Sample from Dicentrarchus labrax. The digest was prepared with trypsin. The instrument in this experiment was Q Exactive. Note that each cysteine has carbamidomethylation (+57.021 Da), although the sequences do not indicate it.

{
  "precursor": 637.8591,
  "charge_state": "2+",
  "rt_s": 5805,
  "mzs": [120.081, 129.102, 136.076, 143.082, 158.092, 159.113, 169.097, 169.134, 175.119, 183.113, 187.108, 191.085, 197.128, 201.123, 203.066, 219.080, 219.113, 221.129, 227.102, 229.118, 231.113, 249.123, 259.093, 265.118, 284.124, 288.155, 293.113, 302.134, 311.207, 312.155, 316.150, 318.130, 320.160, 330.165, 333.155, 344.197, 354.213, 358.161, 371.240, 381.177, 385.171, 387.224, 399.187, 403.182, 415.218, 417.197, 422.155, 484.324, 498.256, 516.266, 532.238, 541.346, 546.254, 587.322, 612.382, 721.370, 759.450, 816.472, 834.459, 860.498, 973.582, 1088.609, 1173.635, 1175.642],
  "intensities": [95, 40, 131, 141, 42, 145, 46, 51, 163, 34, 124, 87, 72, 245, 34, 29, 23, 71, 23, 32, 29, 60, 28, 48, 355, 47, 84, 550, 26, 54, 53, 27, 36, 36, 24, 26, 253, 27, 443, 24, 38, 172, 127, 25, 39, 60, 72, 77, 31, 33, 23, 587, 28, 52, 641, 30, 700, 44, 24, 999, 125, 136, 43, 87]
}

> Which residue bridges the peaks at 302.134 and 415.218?
The distance between the peaks is 113.084, which fits the residue mass of leucine or isoleucine (L/I), 113.084.

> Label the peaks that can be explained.
860.498 → y8
759.450 → y7
612.382 → y6
541.346 → y5
302.134 → b3
371.240 → y3
284.124 → b3-H2O
354.213 → y3-NH3
201.123 → DI-CO internal
387.224 → a4
175.119 → y1
159.113 → a2
1088.609 → y10
973.582 → y9
187.108 → b2
120.081 → imm(F)
1175.642 → y11
484.324 → y4
197.128 → PV internal
221.129 → TF-CO internal
249.123 → TF internal
417.197 → SDIT internal
312.155 → DIT-H2O internal
316.150 → SDI internal
169.134 → PV-CO internal
169.097 → b2-H2O
158.092 → y1-NH3
415.218 → b4
330.165 → DIT internal
320.160 → TFA internal
203.066 → SD internal
516.266 → b5
229.118 → DI internal
498.256 → b5-H2O
231.113 → TF-H2O internal
219.113 → FA internal

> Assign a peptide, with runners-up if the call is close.
VSDITFAGIPVR
Estimated confidence: high, 99%

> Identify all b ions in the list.
b2, b3, b4 and b5.

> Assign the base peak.
Ion: y8. m/z: 860.498. Corresponds to the last 8 residues (TFAGIPVR), charge 1+.